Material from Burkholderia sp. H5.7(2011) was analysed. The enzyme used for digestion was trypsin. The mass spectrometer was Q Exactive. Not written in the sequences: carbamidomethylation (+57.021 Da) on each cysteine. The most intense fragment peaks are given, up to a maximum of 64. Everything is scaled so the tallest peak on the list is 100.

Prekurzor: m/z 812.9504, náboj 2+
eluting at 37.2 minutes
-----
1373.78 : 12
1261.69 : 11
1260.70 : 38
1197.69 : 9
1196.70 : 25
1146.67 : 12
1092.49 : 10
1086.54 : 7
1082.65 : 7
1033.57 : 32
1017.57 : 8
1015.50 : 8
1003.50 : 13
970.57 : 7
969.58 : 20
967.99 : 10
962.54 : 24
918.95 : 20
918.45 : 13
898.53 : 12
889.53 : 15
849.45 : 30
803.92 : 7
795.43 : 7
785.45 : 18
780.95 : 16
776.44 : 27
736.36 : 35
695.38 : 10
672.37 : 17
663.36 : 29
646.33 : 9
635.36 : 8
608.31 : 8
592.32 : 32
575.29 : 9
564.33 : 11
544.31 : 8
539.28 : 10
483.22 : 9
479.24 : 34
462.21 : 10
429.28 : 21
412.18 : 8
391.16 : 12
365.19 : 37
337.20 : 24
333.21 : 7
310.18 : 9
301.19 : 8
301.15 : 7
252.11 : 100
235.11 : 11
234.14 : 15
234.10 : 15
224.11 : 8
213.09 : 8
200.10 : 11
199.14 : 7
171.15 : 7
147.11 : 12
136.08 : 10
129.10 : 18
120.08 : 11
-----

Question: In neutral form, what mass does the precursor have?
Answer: Result 1623.886 Da; calc: (m/z − 1.00728) × 2.

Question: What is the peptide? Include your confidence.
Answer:
1. GGHINLAILGAM[Oxidation]QVSK [99%]

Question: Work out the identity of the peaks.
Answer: [(129.10, "y1-H2O"), (147.11, "y1"), (224.11, "a3"), (234.10, "b3-H2O"), (234.14, "y2"), (252.11, "b3"), (333.21, "y3"), (337.20, "a4"), (365.19, "b4"), (462.21, "b5-NH3"), (479.24, "b5"), (544.31, "y5-CH4SO"), (564.33, "a6"), (575.29, "b6-NH3"), (592.32, "b6"), (608.31, "y5"), (635.36, "a7"), (646.33, "b7-NH3"), (663.36, "b7"), (672.37, "y7-CH4SO"), (736.36, "y7"), (776.44, "b8"), (780.95, "prec-CH4SO++"), (785.45, "y8-CH4SO"), (849.45, "y8"), (889.53, "b9"), (898.53, "y9-CH4SO"), (962.54, "y9"), (969.58, "y10-CH4SO"), (1033.57, "y10"), (1146.67, "y11"), (1196.70, "y12-CH4SO"), (1260.70, "y12"), (1373.78, "y13")]

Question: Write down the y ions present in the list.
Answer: y1, y2, y3, y5, y7, y8, y9, y10, y11, y12 and y13.

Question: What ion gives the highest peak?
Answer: The signal at m/z 252.11 is annotated b3: the first 3 residues (GGH), charge 1+.

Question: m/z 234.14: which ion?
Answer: Peak at m/z 234.14, assigned y2: the last 2 residues (SK), charge 1+.

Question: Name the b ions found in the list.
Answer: b3, b4, b5, b6, b7, b8 and b9.